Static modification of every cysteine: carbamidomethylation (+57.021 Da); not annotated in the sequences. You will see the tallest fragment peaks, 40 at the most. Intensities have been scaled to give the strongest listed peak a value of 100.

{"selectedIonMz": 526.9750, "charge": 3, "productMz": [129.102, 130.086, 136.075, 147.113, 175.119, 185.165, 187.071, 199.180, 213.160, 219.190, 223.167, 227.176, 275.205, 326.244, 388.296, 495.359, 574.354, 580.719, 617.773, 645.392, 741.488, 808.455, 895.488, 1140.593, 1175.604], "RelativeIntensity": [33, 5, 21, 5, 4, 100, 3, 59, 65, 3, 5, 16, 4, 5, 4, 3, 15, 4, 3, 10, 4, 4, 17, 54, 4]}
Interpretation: IVLIGSTSYAGEIKK
Reliability: 99%
PTMs: none
Chemical formula: C72H123N17O22
Mass error: +0.2 ppm
Observed mass: 1577.903 Da
Residues whose order the peaks leave open: I1-V2, G5-T7, G11-E12
Ions assigned: 185.165 (a2); 213.160 (b2); 199.180 (internal LI-CO); 1140.593 (y11); 129.102 (y1-H2O); 136.075 (imm(Y)); 895.488 (y8); 227.176 (internal LI); 574.354 (y5); 645.392 (y6); 130.086 (y1-NH3); 326.244 (b3); 147.113 (y1); 388.296 (y3); 808.455 (y7); 275.205 (y2); 187.071 (internal GE)

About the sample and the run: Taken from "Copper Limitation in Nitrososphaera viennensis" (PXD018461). The sample comes from Nitrososphaera viennensis EN76. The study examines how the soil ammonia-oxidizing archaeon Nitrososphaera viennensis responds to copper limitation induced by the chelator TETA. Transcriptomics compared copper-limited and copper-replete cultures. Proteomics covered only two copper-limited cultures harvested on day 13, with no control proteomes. Sample conditions: strain: EN76; material: cells; treatment: copper limitation (TETA chelator); time: 13 days; extract: TRIzol protein extract. Enzyme used for proteolysis: trypsin. Data acquired on Q Exactive Plus. Peaks come from MaxQuant's processed lists, in which most multiply charged fragments are given as 1+.